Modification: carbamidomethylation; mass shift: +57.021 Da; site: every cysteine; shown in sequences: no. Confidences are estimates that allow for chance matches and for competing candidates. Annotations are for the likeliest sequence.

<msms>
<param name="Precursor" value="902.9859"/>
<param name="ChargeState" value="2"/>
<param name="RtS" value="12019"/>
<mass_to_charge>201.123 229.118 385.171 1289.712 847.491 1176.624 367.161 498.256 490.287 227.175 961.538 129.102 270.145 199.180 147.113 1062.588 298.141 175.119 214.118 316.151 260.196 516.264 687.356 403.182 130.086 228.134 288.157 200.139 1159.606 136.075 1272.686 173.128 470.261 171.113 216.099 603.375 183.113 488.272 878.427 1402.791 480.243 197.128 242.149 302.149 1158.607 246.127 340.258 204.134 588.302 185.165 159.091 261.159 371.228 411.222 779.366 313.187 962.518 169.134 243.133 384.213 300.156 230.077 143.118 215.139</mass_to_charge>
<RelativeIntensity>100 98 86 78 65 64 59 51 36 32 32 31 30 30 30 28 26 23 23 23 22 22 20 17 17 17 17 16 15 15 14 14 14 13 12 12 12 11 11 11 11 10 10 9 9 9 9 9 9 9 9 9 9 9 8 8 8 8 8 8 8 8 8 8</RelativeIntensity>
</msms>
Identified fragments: y1 (147.113), y2 (260.196), y4 (490.287), y5 (603.375), y7 (847.491), y8 (961.538), y9 (1062.588), y10 (1176.624), y11 (1289.712), y12 (1402.791), b2 (229.118), b3 (316.151), b4 (403.182), b5 (516.264), y1-H2O (129.102), y1-NH3 (130.086), y3-H2O (371.228), y10-H2O (1158.607), y10-NH3 (1159.606), y11-NH3 (1272.686), b3-H2O (298.141), b4-H2O (385.171), b5-H2O (498.256), a2 (201.123), a3 (288.157), a5 (488.272), LT-H2O internal (197.128), II-CO internal (199.180), IN-CO internal (200.139), LT internal (215.139), NT internal (216.099), II internal (227.175), IN internal (228.134), EL internal (243.133), FL internal (261.159), PFLTE internal (588.302)
Possible sequences:
1) DLSSIINTNPFLTELK, probability 0.99
Calculated mass: 1803.9618 Da
Precursor mass error: -2.5 ppm
Share of listed intensity explained: 74%
Backbone bonds with an ion: 12 of 15
Taxon: Taeniopygia guttata
Order taken from the database: D1-L2, P10-F11, T13-E14

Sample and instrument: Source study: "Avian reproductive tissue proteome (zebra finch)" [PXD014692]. Sample species: Taeniopygia guttata. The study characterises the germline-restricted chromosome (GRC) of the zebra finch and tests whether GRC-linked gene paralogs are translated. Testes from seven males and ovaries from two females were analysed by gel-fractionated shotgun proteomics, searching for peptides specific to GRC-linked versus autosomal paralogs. Recorded for this sample: run type: fraction series; extract: RIPA buffer protein extract, SDS-PAGE in-gel tryptic digest. The sample was digested using trypsin. Instrument = Q Exactive; fragmentation = HCD.